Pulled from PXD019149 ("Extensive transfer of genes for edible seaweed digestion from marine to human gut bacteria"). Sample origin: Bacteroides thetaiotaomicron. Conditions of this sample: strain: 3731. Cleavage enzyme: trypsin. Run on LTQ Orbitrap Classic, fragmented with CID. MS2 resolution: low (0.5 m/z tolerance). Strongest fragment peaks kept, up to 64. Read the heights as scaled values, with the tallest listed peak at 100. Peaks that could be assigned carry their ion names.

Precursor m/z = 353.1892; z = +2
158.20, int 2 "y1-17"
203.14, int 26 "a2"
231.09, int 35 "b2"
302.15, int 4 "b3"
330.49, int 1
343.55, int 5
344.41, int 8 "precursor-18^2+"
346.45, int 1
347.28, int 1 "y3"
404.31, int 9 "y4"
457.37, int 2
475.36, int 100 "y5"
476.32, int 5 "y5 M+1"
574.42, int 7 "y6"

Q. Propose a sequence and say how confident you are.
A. MVAGTAR (near certain)

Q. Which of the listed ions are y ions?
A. y3, y4, y5 and y6.

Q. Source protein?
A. Large ribosomal subunit protein uL11 (rplK, Q8A465), residues 127 to 133.

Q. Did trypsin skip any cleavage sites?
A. None present.

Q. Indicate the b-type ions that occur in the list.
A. b2 and b3.